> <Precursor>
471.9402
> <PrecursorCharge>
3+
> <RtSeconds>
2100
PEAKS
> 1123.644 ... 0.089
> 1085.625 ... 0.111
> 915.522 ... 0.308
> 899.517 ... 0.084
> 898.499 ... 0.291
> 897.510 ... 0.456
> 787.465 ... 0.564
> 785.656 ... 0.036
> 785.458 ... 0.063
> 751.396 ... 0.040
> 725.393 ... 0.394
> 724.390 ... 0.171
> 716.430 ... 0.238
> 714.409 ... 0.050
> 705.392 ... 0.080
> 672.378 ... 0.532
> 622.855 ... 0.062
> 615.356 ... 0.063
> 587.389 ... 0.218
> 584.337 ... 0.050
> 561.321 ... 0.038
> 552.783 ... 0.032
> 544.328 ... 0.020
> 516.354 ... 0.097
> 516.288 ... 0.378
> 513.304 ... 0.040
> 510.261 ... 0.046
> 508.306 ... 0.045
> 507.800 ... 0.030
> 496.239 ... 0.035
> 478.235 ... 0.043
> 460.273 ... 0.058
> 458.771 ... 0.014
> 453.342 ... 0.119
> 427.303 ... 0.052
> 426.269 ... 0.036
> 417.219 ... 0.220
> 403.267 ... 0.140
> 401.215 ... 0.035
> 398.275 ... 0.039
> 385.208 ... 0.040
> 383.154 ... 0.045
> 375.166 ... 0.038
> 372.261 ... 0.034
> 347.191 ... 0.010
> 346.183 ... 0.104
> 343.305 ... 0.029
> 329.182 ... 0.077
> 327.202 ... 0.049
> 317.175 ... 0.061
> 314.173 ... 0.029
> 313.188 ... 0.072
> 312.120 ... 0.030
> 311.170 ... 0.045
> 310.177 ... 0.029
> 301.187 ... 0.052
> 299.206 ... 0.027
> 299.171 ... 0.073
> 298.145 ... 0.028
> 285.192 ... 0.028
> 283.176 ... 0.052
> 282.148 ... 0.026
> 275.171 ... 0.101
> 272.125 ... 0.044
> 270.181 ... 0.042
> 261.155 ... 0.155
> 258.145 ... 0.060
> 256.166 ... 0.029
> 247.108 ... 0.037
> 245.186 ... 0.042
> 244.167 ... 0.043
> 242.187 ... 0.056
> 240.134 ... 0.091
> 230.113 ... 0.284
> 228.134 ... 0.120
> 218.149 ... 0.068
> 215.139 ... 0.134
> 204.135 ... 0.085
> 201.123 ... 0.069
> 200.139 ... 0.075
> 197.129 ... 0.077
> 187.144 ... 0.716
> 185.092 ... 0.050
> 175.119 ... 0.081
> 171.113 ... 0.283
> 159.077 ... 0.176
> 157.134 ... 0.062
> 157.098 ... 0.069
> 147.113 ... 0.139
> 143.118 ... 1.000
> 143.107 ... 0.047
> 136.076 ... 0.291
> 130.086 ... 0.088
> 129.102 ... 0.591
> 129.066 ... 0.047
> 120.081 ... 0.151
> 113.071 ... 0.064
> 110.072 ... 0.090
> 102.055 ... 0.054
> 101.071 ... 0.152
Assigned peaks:
143.118 → a2
129.102 → y1-H2O
787.465 → y7
897.510 → y8-H2O
915.522 → y8
898.499 → y8-NH3
230.113 → internal-SAA
171.113 → b2
716.430 → y6
587.389 → y5
101.071 → imm(Q)
403.267 → y3
147.113 → y1
1085.625 → y10
516.354 → y4
240.134 → b3-H2O
130.086 → y1-NH3
329.182 → b4
200.139 → y2-H2O
299.171 → internal-AVQ
201.123 → y2-NH3
218.149 → y2
258.145 → b3
102.055 → imm(E)
301.187 → a4
311.170 → b4-H2O
272.125 → internal-AEA
385.208 → internal-AEAL
507.800 → y9++
314.173 → internal-EAL
Top hit: GLSAAVQAEALK[+57.0215]AK, probability 0.75; else something unlisted, probability 0.25

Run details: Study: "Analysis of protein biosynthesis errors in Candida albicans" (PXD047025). In terms of species, the sample is from Candida albicans. Experimental condition: strain: T0; genotype: wild type; material: cells; medium: YPD; time: exponential phase (OD 1.0-1.5). The protein sample was treated with trypsin for digestion. Instrument used: Q Exactive.